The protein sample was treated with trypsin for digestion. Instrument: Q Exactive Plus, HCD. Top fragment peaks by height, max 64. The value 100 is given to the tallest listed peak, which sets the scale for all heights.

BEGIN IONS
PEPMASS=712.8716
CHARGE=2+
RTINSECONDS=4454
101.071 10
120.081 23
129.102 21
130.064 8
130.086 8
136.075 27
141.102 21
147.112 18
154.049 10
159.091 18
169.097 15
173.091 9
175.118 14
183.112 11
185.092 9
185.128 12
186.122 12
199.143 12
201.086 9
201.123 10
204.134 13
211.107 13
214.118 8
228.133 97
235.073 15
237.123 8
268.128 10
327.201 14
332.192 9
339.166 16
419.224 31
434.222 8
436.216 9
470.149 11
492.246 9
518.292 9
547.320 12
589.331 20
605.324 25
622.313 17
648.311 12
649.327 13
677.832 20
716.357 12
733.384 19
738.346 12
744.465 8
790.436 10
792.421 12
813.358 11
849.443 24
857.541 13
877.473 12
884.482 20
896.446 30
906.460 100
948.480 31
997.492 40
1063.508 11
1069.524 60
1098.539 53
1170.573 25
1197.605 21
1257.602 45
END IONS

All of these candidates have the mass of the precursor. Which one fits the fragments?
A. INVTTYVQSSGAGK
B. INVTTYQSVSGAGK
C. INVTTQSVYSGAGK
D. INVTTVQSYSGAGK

Answer: B

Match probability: 0.99
Assigned peaks:
* 101.071 = imm(Q)
* 129.102 = y1-H2O
* 130.086 = y1-NH3
* 136.075 = imm(Y)
* 147.112 = y1
* 186.122 = y2-H2O
* 204.134 = y2
* 211.107 = b2-NH3
* 228.133 = b2
* 327.201 = b3
* 332.192 = y4
* 419.224 = y5
* 518.292 = y6
* 605.324 = y7
* 716.357 = y8-NH3
* 733.384 = y8
* 896.446 = y9
* 997.492 = y10
* 1098.539 = y11
* 1197.605 = y12